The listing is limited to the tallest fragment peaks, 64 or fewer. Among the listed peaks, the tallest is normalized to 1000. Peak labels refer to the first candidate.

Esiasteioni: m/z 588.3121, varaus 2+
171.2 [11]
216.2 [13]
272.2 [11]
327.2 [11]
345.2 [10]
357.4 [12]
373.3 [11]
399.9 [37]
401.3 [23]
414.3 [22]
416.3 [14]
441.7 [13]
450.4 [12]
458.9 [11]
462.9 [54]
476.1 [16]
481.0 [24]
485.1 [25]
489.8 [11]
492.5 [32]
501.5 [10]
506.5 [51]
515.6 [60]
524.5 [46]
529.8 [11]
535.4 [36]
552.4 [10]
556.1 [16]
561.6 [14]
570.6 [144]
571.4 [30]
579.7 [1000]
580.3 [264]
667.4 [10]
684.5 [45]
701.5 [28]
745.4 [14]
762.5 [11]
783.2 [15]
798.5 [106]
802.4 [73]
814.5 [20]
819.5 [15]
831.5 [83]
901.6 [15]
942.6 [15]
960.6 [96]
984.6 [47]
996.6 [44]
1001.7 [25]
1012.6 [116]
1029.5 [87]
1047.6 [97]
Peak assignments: [(414.3, "y4"), (481.0, "y8^2"), (524.5, "y9^2"), (570.6, "y5"), (571.4, "y5 iso1"), (579.7, "precursor-18^2"), (684.5, "y6"), (802.4, "b7-17"), (831.5, "y7"), (960.6, "y8"), (1001.7, "a9"), (1012.6, "b9-17"), (1029.5, "b9"), (1047.6, "y9")]
Putative peptide: QSEFNRGPLK, probability 99%
Mods: none
Chemical formula: C51H82N16O16
Calculated mass: 1174.6095 Da
Mass error: +0.1 ppm
Share of listed intensity explained: 62%
Cleavages seen: 7 of 9
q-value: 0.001
Measured neutral mass: 1174.610 Da
Order not shown by the fragments: G7-L9

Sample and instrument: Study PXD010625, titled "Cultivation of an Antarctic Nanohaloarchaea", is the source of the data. Sample conditions: run type: fraction series; organism: Candidatus Nanohaloarchaeum antarcticus with Halorubrum lacusprofundi (enrichment co-culture); material: cells (whole cell protein extract); extract: SDS-PAGE gel slice, in-gel trypsin digest; fraction: gel slice 175-315 kDa. The digest was prepared with trypsin. Acquired on Orbitrap Fusion Lumos. Fragment tolerance: 0.5 m/z.